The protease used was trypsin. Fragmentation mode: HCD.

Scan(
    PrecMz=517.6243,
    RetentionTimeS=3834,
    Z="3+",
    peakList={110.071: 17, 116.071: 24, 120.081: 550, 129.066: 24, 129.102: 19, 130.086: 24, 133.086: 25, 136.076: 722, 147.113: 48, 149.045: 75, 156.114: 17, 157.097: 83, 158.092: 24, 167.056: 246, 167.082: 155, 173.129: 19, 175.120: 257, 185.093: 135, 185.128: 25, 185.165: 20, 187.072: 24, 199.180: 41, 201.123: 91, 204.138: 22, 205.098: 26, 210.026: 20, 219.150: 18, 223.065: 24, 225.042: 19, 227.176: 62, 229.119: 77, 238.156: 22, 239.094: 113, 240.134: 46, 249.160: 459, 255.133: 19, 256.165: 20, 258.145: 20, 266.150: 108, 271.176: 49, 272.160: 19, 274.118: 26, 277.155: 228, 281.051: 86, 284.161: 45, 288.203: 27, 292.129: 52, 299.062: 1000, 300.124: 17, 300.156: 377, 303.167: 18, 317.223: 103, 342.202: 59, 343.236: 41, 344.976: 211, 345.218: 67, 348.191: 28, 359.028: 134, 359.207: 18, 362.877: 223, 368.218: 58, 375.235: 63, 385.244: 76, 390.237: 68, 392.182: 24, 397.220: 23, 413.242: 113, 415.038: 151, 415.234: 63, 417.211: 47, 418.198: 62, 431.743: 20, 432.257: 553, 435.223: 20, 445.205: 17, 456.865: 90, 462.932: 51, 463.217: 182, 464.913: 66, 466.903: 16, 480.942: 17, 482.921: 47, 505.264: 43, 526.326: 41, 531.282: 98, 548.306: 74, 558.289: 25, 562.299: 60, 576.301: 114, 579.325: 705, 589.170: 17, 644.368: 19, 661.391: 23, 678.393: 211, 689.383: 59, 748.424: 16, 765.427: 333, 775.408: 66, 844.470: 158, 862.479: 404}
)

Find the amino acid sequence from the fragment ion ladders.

From precursor m/z 517.6243 and charge 3+, the neutral mass comes to 1549.851 Da.

y-ion series, C-terminus onward, starting at 19.018 (water plus a proton):
y1 175.120: +156.102 = R
y2 288.203: +113.083 = L/I
y3 375.235: +87.032 = S
y4 432.257: +57.022 = G
y5 579.325: +147.068 = F
y6 678.393: +99.068 = V
y7 765.427: +87.034 = S
y8 862.479: +97.052 = P
Spacing between the final y ion and MH+: 688.38 = an open gap

b-ion series, N-terminus onward, starting at 1.007 (a proton):
b2 277.155: +276.148 = maybe L/I + Y; order not shown
b3 348.191: +71.036 = A
b4 463.217: +115.026 = D
b5 576.301: +113.084 = L/I
b6 689.383: +113.082 = L/I

Putting the steps together: <gap 276.148>ADLLPSVFGSLR. This is not a full sequence. Mass does not tell L from I, so L stands for either.

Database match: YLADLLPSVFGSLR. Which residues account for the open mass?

276.148 = YL (calculated 276.147)
Calculated mass 1549.850 Da; observed 1549.851 Da.

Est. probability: 99%
Peak identities: immonium F = 120.081, immonium Y = 136.076, int PS-CO = 157.097, y1-NH3 = 158.092, int PS-H2O = 167.082, int SL-CO = 173.129, y1 = 175.120, int PS = 185.093, int LA = 185.128, int AD = 187.072, int LL-CO = 199.180, int SL = 201.123, int FG = 205.098, int LL = 227.176, int DL = 229.119, int GSL-H2O = 240.134, a2 = 249.160, int GSL = 258.145, int PSV-H2O = 266.150, y2-NH3 = 271.176, int FGS-H2O = 274.118, b2 = 277.155, int PSV = 284.161, y2 = 288.203, int FGS = 292.129, int LAD = 300.156, int DLL = 342.202, b3 = 348.191, y3 = 375.235, int LADL = 413.242, y4-NH3 = 415.234, y8^2+ = 431.743, y4 = 432.257, a4 = 435.223, b4-H2O = 445.205, b4 = 463.217, a5 = 548.306, b5-H2O = 558.289, y5-NH3 = 562.299, b5 = 576.301, y5 = 579.325, a6 = 661.391, y6 = 678.393, b6 = 689.383, y7 = 765.427, y8-H2O = 844.470, y8 = 862.479